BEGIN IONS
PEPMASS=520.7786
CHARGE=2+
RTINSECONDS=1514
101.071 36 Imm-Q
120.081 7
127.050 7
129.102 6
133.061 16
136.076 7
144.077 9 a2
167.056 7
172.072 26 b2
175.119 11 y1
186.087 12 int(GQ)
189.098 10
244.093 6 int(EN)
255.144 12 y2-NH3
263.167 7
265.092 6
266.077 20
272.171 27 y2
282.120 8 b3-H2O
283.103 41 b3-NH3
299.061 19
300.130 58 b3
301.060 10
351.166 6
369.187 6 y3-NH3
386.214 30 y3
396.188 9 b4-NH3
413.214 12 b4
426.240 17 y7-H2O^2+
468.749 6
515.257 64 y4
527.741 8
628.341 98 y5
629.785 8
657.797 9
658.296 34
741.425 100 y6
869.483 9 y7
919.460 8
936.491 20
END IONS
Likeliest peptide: NGQLLENPR, very high, 99%
PTMs: none
Formula: C43H73N15O15
Mass error: +1.5 ppm
Cleavages seen: 7 of 8
Precursor neutral mass: 1039.543 Da
Residues whose order the peaks leave open: N1-G2

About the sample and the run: Species of origin: Homo sapiens. Conditions of this sample: strain: HEK293T; medium: DMEM with 10% fetal calf serum and 2 mM glutamine; method: Q Exactive, HCD, label-free. enzyme=trypsin. The experiment used HCD for fragmentation.